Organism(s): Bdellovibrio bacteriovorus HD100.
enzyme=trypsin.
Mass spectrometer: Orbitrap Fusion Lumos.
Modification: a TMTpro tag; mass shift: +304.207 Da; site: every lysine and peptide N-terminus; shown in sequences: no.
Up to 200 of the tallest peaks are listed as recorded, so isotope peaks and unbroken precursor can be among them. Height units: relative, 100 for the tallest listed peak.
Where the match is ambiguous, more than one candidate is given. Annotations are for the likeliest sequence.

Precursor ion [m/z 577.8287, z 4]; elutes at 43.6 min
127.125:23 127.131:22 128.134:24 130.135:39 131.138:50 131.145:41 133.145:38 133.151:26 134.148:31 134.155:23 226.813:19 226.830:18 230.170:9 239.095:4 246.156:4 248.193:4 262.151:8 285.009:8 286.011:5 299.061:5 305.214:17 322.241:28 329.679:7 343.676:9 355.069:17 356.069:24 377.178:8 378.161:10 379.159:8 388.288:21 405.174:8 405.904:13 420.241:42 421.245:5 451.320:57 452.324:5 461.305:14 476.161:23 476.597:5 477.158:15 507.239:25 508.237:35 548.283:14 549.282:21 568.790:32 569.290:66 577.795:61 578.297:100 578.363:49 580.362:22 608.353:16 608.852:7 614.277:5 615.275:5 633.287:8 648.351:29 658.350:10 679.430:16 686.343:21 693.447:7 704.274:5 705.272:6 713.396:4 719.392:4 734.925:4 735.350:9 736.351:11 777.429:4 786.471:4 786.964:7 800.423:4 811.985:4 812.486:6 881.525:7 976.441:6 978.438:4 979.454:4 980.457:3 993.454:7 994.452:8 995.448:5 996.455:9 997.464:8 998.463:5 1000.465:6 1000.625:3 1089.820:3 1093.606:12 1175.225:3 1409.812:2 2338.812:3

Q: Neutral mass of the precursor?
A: It is 2307.286 Da, since (m/z − 1.00728) × 4 gives that value.

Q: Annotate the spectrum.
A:
* 127.125 = reporter ion
* 127.131 = reporter ion
* 128.134 = reporter ion
* 130.135 = reporter ion
* 131.138 = reporter ion
* 131.145 = reporter ion
* 133.145 = reporter ion
* 133.151 = reporter ion
* 134.148 = reporter ion
* 134.155 = reporter ion
* 305.214 = tag ion
* 343.676 = b3^2+
* 405.904 = b5^3+
* 420.241 = b1
* 421.245 = b1 iso1
* 451.320 = y1
* 452.324 = y1 iso1
* 476.597 = b7^3+
* 549.282 = b2
* 580.362 = y2
* 608.353 = b5^2+
* 608.852 = b5^2+ iso1
* 658.350 = a3
* 686.343 = b3
* 693.447 = y3
* 811.985 = y9^2+
* 812.486 = y9^2+ iso1
* 881.525 = y5
* 1093.606 = y7

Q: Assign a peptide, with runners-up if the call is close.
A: DEHPKPDSTLEK, 99%

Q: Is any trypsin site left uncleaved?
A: None.